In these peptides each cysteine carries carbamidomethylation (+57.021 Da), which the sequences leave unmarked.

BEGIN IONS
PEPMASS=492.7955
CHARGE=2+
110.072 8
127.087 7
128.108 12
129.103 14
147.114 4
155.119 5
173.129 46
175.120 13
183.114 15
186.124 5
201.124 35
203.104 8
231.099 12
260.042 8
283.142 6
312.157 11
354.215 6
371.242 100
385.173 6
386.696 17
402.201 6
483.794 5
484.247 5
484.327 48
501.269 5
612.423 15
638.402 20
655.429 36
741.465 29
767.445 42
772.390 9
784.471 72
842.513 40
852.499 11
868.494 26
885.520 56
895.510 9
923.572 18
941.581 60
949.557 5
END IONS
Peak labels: [(173.129, "a2"), (175.120, "y1"), (183.114, "b2-H2O"), (201.124, "b2"), (203.104, "TE-CO internal"), (231.099, "TE internal"), (312.157, "b3-H2O"), (354.215, "y3-NH3"), (371.242, "y3"), (402.201, "TEK(+43.01) internal"), (483.794, "parent-H2O++"), (484.247, "b4-NH3"), (484.327, "y4"), (501.269, "b4"), (638.402, "y5-NH3"), (655.429, "y5"), (767.445, "y6-NH3"), (784.471, "y6"), (868.494, "y7-NH3"), (885.520, "y7")]
Candidate peptides:
* VTEK(+43.01)IPVR	90%
Elemental formula: C43H77N13O13 | Calculated mass: 983.5764 Da | Error: +0.1 ppm | Cleavages seen: 6 of 7 | Species: Homo sapiens

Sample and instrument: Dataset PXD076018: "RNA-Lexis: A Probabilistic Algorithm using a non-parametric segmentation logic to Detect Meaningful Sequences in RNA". The sample was obtained from Homo sapiens. Protease for the digest: trypsin. The data come from Orbitrap Exploris 480. Where isotope peaks gave a fragment's charge, it was converted to its singly charged m/z.